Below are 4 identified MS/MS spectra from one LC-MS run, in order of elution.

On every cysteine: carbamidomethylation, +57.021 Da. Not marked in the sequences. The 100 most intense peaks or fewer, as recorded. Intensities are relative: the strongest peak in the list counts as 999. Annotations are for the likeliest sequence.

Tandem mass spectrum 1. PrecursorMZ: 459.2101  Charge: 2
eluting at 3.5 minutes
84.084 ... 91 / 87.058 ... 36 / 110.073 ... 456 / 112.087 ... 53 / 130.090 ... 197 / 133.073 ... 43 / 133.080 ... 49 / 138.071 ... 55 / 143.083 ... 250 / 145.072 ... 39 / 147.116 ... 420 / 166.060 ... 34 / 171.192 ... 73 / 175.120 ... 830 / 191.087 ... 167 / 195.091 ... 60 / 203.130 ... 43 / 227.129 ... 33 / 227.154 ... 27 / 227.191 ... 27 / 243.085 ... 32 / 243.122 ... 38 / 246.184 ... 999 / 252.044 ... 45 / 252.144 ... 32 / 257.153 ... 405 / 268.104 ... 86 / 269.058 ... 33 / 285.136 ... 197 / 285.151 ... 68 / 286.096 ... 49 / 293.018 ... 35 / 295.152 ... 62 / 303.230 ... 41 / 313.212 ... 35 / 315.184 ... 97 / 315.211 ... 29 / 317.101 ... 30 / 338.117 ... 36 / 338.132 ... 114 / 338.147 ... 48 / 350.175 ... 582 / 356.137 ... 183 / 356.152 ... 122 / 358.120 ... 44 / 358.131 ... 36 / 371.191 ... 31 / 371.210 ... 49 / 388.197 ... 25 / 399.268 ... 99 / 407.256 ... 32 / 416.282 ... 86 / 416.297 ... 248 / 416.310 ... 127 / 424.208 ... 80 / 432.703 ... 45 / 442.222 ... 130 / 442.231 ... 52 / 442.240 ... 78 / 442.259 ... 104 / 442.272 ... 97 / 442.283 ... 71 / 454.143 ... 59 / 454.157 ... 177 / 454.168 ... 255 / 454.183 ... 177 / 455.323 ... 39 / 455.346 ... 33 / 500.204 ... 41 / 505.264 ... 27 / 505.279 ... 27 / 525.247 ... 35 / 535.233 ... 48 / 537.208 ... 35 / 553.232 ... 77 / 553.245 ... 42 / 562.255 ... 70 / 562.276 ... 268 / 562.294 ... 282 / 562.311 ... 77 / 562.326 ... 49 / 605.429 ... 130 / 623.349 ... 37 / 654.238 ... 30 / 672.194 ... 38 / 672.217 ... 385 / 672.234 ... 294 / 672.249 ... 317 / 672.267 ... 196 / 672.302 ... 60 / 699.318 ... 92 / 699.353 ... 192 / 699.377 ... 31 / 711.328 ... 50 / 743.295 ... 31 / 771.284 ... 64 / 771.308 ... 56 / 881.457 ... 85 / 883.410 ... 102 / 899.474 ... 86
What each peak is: y2 = 246.184; y7^2+ = 350.175; imm. H = 110.073; b7 = 672.234; y6 = 562.276; y7 = 699.353; b3 = 356.137; a2 = 191.087; b3-18 = 338.132; b8 = 771.308; b7-18 = 654.238; y5 = 505.264
Possible peptides: {"SMHGSGDVK": 0.95}
Modifications: none
Mass error: -1.8 ppm

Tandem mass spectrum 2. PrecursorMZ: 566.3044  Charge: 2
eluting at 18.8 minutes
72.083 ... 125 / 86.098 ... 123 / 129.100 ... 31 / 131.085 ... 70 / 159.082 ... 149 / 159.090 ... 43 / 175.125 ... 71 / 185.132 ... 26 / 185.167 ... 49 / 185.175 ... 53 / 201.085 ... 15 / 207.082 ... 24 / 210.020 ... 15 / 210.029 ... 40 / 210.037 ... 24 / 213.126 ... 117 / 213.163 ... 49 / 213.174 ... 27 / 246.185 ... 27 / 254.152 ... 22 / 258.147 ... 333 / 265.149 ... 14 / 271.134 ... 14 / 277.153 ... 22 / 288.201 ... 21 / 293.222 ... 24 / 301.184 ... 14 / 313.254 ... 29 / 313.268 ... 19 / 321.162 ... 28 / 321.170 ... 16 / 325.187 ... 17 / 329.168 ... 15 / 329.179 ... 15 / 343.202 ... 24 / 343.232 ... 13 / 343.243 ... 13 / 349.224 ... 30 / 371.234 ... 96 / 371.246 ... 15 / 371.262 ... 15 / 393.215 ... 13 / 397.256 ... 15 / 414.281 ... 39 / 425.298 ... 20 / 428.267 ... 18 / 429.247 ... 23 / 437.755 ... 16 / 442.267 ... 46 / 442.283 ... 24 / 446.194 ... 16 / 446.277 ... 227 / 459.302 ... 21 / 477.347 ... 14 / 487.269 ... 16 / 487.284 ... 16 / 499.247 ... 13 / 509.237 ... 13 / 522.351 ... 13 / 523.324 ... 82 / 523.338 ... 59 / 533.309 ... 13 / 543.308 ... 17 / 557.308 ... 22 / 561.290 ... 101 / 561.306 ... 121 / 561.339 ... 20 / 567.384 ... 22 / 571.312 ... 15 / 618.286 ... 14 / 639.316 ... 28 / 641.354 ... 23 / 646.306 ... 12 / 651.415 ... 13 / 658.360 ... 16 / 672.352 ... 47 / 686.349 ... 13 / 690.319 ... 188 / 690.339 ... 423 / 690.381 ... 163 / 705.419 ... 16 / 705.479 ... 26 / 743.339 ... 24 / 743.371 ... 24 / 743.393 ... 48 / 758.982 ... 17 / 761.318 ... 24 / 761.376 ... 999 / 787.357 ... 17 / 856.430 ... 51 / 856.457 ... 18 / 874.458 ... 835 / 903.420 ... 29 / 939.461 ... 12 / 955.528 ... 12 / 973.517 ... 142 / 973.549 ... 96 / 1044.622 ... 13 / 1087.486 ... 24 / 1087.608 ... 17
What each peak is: y7 = 761.376; y8 = 874.458; y6 = 690.339; b3 = 258.147; y4 = 446.277; y9 = 973.517; imm. V = 72.083; imm. L/I = 86.098; y5 = 561.306; b4 = 371.234; b5 = 442.267; b8 = 743.371; y4-17 = 429.247; precursor-18^2+ = 557.308; y2 = 288.201; y8-18 = 856.457; y4-18 = 428.267; y9^2+ = 487.269; b6 = 571.312; y3-18 = 371.246; b7 = 686.349; y9-18 = 955.528; b10-18 = 939.461
Possible peptides: {"SAVLAEDGTLR": 0.99}
Modifications: none
Mass error: +1.0 ppm
Protein's organism: Streptomyces globisporus

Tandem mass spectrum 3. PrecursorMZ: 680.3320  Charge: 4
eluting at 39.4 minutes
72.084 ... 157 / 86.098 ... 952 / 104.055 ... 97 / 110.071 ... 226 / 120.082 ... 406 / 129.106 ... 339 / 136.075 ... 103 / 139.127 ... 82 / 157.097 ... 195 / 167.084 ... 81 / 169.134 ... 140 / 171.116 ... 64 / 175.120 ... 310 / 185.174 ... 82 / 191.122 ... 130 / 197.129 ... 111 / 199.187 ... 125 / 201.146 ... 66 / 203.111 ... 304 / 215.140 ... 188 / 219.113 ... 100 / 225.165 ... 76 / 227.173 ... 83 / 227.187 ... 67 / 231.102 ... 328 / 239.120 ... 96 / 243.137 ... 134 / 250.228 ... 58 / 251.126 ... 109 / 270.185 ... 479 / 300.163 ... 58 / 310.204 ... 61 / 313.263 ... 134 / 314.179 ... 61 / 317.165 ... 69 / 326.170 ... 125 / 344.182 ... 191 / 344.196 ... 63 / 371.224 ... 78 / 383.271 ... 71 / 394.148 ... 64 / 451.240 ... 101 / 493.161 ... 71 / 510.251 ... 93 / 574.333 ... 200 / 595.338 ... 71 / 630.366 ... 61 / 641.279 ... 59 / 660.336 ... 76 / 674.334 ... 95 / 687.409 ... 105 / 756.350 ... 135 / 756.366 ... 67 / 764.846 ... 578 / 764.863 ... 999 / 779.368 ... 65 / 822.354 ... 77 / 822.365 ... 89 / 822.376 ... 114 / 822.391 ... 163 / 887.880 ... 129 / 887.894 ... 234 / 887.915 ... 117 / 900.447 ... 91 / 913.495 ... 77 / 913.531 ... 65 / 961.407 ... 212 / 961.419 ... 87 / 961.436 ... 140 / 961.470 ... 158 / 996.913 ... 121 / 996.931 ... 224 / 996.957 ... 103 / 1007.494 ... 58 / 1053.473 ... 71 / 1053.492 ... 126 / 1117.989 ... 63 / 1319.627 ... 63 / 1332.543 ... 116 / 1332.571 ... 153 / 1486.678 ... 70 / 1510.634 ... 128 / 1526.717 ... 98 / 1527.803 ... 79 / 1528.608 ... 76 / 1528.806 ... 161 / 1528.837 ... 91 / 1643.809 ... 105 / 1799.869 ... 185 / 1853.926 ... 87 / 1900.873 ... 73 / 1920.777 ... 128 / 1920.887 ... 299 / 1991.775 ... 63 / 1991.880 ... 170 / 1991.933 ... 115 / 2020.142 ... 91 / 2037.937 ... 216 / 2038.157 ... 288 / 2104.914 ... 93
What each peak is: y13^2+ = 764.863; imm. L/I = 86.098; b3 = 270.185; imm. F = 120.082; y1 = 175.120; y15^2+ = 887.894; imm. H = 110.071; b2 = 157.097; internal ITE = 344.182; imm. V = 72.084; y11 = 1332.571; y13-17^2+ = 756.350; y18^2+ = 1053.492; internal ITE-18 = 326.170; y14^2+ = 822.376; y17^2+ = 996.957; imm. M = 104.055; y13^3+ = 510.251; y16^2+ = 961.419; b4 = 383.271; b6-18 = 595.338; y20^3+ = 779.368; internal FMD = 394.148; y19^2+ = 1117.989; y16^3+ = 641.279
Possible peptides: {"GVIITELAFMDPVTTHCGVCEGRR": 0.99}
Modifications: only the fixed ones
Mass error: -3.6 ppm
Protein's organism: Streptomyces globisporus

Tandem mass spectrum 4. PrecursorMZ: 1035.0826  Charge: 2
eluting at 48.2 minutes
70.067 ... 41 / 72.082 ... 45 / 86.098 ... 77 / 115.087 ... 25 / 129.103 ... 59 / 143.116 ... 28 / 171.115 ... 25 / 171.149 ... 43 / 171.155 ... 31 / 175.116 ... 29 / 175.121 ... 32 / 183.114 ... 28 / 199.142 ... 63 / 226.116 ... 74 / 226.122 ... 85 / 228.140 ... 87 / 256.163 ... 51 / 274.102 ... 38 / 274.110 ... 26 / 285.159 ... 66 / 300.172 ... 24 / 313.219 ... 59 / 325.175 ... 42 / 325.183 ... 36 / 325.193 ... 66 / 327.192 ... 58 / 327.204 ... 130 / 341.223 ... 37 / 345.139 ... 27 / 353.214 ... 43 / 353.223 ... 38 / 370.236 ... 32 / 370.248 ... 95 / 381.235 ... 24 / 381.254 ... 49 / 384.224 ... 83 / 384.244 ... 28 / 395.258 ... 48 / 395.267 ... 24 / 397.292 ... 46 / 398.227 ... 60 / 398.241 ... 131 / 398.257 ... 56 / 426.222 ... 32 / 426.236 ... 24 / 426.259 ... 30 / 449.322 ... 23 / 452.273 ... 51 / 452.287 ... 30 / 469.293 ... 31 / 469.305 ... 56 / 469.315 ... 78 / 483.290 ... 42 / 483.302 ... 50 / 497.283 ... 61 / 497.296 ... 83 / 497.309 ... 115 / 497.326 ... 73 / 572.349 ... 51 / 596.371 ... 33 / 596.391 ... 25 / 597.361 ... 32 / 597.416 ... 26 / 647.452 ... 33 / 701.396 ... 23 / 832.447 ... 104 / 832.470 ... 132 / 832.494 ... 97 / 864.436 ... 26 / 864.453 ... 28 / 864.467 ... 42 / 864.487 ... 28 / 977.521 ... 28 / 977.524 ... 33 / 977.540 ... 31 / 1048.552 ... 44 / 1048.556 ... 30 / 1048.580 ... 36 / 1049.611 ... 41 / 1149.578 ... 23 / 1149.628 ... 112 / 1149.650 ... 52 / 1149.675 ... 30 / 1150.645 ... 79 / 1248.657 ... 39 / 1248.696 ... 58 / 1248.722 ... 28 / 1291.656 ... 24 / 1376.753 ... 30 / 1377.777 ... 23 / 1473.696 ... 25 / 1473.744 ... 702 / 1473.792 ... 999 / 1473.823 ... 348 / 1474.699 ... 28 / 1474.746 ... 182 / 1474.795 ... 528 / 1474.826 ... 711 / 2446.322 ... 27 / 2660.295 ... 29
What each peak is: y14 = 1473.792; b4 = 327.204; b6 = 497.309; y11 = 1149.628; a6 = 469.315; imm. L/I = 86.098; b2 = 199.142; y12 = 1248.696; y6 = 572.349; imm. V = 72.082; a2 = 171.149; imm. P = 70.067; y10 = 1048.580; b7 = 596.371; y1 = 175.121; y9 = 977.540; y13 = 1376.753; y8 = 864.453; y3-17 = 300.172; internal PQVT = 426.236; y7 = 701.396
Possible peptides: {"VVAGIGVPQVTAIYEAALAAR": 0.98}
Modifications: none
Mass error: -8.4 ppm
Protein's organism: Streptomyces globisporus

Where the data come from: Sample: Streptomyces globisporus. Streptomyces isolates from the rhizosphere of wild medicinal plants are screened for novel bioactive compounds, with shotgun proteomics used to support discovery and characterization. Isolates were grown in ISP-4 broth for three days and their intracellular proteins were profiled. Mycelium sonicated in ammonium bicarbonate, TCA/acetone precipitation, DTT reduction, iodoacetamide alkylation, trypsin/LysC digestion; microflow C18 LC (90 min gradient) on a TripleTOF 5600, positive ESI, data-dependent acquisition. The sample: material: mycelium; setting: rhizosphere isolate of wild medicinal plants; medium: ISP-4 broth; time: 3 days growth; extract: intracellular proteins, tryptic digest. Digested with trypsin. MS/MS acquired on TripleTOF 5600.